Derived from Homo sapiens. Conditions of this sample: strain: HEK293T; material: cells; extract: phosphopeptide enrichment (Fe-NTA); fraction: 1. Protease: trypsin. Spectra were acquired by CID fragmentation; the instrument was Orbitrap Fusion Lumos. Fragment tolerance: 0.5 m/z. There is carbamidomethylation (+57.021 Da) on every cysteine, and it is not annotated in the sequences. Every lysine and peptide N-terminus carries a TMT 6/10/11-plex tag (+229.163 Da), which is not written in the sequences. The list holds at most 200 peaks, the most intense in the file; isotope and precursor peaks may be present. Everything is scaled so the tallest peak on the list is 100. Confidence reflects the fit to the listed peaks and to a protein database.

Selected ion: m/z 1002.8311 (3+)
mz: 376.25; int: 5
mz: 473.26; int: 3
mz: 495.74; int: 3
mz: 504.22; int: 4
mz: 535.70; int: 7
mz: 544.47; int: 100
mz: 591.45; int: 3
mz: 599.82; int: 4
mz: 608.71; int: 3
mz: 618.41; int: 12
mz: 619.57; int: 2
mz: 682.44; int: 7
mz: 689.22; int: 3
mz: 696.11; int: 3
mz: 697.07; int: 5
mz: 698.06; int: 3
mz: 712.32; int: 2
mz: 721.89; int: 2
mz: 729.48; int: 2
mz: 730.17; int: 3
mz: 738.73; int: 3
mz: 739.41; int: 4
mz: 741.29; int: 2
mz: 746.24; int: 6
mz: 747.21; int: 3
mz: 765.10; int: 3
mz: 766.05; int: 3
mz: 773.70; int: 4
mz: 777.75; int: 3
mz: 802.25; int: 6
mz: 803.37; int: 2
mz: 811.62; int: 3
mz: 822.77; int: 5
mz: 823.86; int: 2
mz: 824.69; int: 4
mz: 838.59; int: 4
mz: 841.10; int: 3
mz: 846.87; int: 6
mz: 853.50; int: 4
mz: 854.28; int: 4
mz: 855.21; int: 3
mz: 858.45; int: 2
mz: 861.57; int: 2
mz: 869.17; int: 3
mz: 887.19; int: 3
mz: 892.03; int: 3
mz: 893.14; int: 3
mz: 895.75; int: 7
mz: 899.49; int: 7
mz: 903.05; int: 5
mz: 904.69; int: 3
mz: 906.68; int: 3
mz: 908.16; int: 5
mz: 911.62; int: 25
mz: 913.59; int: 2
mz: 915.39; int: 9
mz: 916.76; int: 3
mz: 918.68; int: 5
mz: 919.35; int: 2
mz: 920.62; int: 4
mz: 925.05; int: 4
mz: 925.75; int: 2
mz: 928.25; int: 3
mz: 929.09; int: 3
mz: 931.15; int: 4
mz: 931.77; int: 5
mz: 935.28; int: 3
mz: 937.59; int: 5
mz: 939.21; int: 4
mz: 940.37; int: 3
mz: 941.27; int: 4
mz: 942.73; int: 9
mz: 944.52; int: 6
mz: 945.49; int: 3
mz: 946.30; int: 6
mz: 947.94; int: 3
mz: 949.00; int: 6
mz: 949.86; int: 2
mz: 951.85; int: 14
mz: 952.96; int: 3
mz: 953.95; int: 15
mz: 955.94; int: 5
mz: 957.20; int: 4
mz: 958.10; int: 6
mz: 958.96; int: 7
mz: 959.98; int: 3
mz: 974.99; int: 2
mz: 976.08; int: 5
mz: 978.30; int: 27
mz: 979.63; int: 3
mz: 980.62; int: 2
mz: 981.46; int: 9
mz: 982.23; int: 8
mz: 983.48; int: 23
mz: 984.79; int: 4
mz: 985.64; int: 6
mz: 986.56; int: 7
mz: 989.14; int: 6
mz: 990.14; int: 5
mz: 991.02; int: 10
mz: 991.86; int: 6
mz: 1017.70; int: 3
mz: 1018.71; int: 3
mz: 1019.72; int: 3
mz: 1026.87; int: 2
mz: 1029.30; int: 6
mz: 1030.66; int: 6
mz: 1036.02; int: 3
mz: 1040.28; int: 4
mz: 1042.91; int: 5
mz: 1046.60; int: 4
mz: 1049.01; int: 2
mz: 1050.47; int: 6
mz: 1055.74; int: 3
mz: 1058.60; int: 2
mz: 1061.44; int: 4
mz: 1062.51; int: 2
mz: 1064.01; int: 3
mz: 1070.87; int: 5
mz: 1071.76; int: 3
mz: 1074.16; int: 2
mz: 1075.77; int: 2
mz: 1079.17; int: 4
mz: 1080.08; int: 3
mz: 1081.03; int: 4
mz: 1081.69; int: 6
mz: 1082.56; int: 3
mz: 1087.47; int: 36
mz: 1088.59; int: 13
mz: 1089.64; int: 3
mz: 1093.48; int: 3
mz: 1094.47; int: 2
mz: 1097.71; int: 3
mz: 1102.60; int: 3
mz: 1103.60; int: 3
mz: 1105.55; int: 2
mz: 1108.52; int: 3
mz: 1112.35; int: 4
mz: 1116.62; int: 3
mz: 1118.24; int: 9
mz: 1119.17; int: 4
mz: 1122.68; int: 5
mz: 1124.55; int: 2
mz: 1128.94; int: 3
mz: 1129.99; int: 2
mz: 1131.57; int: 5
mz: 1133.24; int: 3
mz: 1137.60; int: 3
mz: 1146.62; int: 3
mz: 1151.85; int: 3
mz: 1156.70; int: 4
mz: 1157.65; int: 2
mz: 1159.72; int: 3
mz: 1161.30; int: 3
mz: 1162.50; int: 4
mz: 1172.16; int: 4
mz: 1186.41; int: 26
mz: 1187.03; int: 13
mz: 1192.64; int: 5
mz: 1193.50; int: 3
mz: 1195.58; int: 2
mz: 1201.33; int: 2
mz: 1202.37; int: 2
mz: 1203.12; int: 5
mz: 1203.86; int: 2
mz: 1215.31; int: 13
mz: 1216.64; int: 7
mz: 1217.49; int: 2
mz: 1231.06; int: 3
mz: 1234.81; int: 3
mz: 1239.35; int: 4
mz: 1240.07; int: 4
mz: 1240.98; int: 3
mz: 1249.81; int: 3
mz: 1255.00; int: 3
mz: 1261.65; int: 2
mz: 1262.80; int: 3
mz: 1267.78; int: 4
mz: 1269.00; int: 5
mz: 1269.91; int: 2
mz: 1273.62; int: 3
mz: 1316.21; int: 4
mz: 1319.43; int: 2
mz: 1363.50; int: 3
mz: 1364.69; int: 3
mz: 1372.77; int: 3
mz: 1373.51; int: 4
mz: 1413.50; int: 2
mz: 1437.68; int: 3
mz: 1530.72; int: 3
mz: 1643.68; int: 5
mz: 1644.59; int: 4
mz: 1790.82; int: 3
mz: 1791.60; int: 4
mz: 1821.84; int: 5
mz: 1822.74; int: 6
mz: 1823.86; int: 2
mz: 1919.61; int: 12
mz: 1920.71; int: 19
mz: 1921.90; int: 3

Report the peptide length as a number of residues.
Length: 22 residues.

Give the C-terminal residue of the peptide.
K = lysine.

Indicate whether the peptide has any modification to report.
Yes. What should be reported: phosphorylation on S10 and oxidation on M14.

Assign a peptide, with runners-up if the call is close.
LGSSDILNYS[+79.9663]GNLM[+15.9949]EPPFQNQK
Conf.: 0.99

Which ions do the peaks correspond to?
376.25 (y1), 504.22 (y2), 618.41 (y3), 1087.47 (y7), 544.47 (y7^2), 1216.64 (y8), 689.22 (b5), 915.39 (b7), 1192.64 (b9), 1530.72 (b12), 1643.68 (b13), 1790.82 (b14), 1919.61 (b15), 1261.65 (b10-98), 1821.84 (b15-98), 911.62 (b15-98^2), 951.85 (b15-18^2 or b15-17^2), 1186.41 (b19-18^2 or b19-17^2), 619.57 (y3 M+1), 1088.59 (y7 M+1), 1193.50 (b9 M+1), 1217.49 (y8 M+1), 1644.59 (b13 M+1), 1822.74 (b15-98 M+1)